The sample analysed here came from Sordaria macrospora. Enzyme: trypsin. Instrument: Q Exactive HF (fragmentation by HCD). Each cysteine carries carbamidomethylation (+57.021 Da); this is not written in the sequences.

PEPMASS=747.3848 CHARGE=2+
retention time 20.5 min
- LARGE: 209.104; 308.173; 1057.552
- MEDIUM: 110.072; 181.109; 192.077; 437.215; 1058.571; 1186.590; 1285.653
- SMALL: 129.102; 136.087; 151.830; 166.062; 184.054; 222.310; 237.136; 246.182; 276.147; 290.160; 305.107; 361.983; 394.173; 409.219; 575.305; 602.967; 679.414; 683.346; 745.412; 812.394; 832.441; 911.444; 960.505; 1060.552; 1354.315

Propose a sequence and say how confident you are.
AHVEPGASGLAEEVK [almost certain, 99%]

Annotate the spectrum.
immonium H = 110.07; y1-H2O = 129.10; a2 = 181.11; b2 = 209.10; internal HV = 237.14; y2 = 246.18; b3-H2O = 290.16; b3 = 308.17; a4 = 409.22; b4 = 437.22; y5 = 575.31; y7 = 745.41; y8 = 832.44; y10 = 960.51; y11 = 1057.55; y12 = 1186.59

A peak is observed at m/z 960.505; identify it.
m/z 960.505 is identified as y10, representing the last 10 residues (GASGLAEEVK), charge 1+.

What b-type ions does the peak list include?
b2, b3 and b4.